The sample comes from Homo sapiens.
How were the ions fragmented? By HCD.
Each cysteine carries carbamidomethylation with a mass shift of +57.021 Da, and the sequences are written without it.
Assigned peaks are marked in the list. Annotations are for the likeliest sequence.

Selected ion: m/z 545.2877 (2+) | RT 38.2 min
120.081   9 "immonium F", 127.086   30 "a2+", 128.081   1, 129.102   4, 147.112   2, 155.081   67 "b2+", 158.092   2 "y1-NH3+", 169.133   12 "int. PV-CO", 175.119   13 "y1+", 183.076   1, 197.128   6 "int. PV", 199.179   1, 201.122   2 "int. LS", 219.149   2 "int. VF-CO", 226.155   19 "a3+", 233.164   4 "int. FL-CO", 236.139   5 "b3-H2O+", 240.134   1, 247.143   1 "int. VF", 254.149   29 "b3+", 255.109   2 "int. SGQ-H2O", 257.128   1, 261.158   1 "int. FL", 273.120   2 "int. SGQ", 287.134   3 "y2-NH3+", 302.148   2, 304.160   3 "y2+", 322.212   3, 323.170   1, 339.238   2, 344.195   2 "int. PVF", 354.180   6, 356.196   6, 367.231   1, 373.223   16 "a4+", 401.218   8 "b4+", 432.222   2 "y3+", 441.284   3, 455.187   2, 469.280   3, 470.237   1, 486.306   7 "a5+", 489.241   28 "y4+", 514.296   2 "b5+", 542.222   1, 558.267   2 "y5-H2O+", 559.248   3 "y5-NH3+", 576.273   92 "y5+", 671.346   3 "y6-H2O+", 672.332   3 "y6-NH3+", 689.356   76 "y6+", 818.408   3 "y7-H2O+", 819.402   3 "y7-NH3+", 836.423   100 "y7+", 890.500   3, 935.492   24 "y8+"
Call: GPVFLSGQER
Certainty: 99%
Other possibilities: none found
Error: -0.6 ppm | Bond coverage: 8 of 9 | Organism: Homo sapiens | Measured neutral mass: 1088.561 Da | Order taken from the database: G1-P2